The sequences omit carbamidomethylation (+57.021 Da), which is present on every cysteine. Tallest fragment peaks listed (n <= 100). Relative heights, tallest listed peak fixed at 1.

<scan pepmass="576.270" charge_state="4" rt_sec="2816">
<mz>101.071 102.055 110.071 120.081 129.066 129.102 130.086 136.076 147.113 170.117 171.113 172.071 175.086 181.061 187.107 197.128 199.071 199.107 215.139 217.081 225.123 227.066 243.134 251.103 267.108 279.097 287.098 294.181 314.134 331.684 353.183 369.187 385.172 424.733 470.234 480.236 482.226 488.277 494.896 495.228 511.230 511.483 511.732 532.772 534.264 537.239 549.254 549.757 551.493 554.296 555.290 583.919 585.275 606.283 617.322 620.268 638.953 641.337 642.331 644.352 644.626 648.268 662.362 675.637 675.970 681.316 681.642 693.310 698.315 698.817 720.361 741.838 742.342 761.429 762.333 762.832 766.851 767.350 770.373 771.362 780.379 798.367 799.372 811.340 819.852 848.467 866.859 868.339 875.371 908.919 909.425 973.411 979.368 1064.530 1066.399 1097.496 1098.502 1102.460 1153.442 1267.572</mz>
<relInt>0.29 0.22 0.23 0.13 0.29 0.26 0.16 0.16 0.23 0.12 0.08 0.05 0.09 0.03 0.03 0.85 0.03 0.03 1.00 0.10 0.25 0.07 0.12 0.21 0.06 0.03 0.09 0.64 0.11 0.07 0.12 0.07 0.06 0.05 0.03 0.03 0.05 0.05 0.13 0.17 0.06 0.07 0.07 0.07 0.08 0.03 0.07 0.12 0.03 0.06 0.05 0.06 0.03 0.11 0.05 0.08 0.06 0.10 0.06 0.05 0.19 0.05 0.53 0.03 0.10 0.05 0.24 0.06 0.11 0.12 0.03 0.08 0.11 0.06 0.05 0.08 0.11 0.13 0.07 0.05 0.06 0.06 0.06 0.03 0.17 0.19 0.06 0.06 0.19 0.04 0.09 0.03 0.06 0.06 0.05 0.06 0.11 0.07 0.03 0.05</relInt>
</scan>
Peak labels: y(1) +K at 147.113, y(2) +F at 294.181, y(5) +PRD at 662.362, y(5)²⁺ at 331.684, y(6) +V at 761.429, y(7) +S at 848.467, y(7)²⁺ at 424.733, y(9) +SE at 1064.530, y(9)²⁺ at 532.772, y(12)²⁺ +ESD at 698.315, y(13)²⁺ +H at 766.851, y(16)²⁺ +GNL at 908.919, y(16)³⁺ at 606.283, y(17)³⁺ +N(+0.98) at 644.626, b(2) +EI at 243.134, b(7) at 770.373, y(1)-H2O at 129.102, y(1)-NH3 at 130.086, y(5)-H2O at 644.352, b(2)-H2O at 225.123, b(3)-H2O at 353.183, a(1) at 102.055, a(2) at 215.139, GN internal at 172.071, SV internal at 187.107, VP internal at 197.128, ES-H2O internal at 199.071, ES internal at 217.081, HE internal at 267.108, N(+0.98)GN internal at 287.098, PRD internal at 369.187, Q immonium at 101.071, H immonium at 110.071, F immonium at 120.081, y(12)²⁺ isotope at 698.817, y(13)²⁺ isotope at 767.350, y(16)²⁺ isotope at 909.425
Plausible peptides:
1. EIQN(+0.98)GNLHESDSESVPRDFK, 80%
2. EIQNGN(+0.98)LHESDSESVPRDFK, 15%
The fragments leave the site open.
Protein's organism: Homo sapiens

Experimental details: The sample is from Homo sapiens. Sample conditions: method: Q Exactive, LC-MS/MS. The protein sample was treated with trypsin for digestion. Tandem mass spectra were obtained by HCD.